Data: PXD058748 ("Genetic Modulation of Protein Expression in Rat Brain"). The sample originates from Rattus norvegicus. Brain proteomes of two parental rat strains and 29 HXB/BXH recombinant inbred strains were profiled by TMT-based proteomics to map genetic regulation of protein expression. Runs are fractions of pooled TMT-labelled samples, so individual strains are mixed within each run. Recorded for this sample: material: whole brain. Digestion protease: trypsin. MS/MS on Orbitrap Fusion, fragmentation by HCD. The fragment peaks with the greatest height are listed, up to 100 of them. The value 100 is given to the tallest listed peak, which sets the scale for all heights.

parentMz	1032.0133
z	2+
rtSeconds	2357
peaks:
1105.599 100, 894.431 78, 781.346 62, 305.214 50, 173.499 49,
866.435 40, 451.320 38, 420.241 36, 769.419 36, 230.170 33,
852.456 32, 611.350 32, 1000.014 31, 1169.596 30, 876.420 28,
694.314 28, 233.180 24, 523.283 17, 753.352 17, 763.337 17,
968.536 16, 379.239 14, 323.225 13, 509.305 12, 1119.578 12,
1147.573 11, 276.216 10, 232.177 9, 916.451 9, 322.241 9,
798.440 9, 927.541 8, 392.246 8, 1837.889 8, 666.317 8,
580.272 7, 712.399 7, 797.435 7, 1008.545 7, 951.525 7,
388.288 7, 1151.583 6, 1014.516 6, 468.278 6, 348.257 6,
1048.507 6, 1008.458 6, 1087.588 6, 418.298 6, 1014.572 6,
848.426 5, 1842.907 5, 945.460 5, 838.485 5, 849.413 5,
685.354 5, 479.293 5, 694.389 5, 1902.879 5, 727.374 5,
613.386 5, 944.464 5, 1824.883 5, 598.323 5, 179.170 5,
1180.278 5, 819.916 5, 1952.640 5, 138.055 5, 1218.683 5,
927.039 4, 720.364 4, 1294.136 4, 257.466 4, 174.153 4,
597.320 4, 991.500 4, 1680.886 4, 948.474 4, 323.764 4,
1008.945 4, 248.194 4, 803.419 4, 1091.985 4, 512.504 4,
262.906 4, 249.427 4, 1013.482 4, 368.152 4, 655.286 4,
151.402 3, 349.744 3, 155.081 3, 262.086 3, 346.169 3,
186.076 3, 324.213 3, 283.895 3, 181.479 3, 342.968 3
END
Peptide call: [+304.2071]-DC[+57.0215]NSLPGVM[+15.9949]GTC[+57.0215]K[+304.2071]
Match confidence: 0.99
Alternative assignments: none in contention
Calculated mass: 2062.0143 Da | Explained intensity: 61% | Bonds covered: 11 of 12 | Source protein: receptor protein-tyrosine kinase (Epha4, D3ZZK3) | Protein positions: 107-119 | Species: Rattus norvegicus | Observed mass: 2062.012 Da | Residues the ladder does not order: P6-G7
Matched peaks: {"451.32": "y(1)", "611.35": "y(2)", "712.40": "y(3)", "769.42": "y(4)", "916.45": "y(5)", "1169.60": "y(8)", "685.35": "y(10)²⁺", "420.24": "b(1)", "580.27": "b(2)", "694.31": "b(3)", "781.35": "b(4)", "894.43": "b(5)", "1048.51": "b(7)", "1147.57": "b(8)", "694.39": "y(3)-H2O", "852.46": "y(5)-CH4SO", "951.53": "y(6)-CH4SO", "1008.55": "y(7)-CH4SO", "1105.60": "y(8)-CH4SO", "1151.58": "y(8)-H2O", "1218.68": "y(9)-CH4SO", "763.34": "b(4)-H2O", "876.42": "b(5)-H2O", "392.25": "a(1)", "666.32": "a(3)", "753.35": "a(4)", "866.44": "a(5)", "1119.58": "a(8)", "1000.01": "precursor-CH4SO²⁺", "305.21": "whole tag"}